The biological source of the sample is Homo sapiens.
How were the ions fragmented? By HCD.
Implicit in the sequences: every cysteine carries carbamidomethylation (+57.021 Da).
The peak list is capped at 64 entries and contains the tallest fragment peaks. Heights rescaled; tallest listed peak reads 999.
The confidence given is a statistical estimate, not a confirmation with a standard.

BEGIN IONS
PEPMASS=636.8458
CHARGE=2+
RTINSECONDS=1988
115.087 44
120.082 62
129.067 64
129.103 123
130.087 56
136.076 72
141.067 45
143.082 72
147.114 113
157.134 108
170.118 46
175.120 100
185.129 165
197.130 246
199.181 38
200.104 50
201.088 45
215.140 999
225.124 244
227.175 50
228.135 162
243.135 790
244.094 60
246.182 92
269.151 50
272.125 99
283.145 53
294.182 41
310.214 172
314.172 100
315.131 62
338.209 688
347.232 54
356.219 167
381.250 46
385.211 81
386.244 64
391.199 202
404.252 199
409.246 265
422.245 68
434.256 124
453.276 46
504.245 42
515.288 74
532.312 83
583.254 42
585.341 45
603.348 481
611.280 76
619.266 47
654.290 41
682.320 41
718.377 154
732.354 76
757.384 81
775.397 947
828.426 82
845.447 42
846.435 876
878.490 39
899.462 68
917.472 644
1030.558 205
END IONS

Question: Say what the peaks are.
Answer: int. AA-CO 115.087; int. AG 129.067; y1-H2O 129.103; y1-NH3 130.087; int. AA 143.082; y1 147.114; int. LA-CO 157.134; int. LA 185.129; int. LL-CO 199.181; int. AQ 200.104; a2 215.140; b2-H2O 225.124; int. LL 227.175; b2 243.135; int. AGD 244.094; y2 246.182; int. DAQ 315.131; b3-H2O 338.209; y3 347.232; b3 356.219; y4-H2O 386.244; y4 404.252; b4-H2O 409.246; y5-NH3 515.288; y5 532.312; y6-H2O 585.341; y6 603.348; y7 718.377; y8-H2O 757.384; y8 775.397; y9-H2O 828.426; y9 846.435; y10-H2O 899.462; y10 917.472; y11 1030.558

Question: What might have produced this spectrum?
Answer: Q[+0.9840]LLAAGDAQGTVK
Reliability: 99%

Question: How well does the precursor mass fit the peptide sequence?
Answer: m/z (calc) = 636.8433; error = +3.9 ppm.

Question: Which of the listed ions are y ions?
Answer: y1, y2, y3, y4, y5, y6, y7, y8, y9, y10 and y11.

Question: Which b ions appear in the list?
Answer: b2 and b3.

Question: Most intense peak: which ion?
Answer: It is a2 at m/z 215.140: the first 2 residues (QL), charge 1+, minus CO.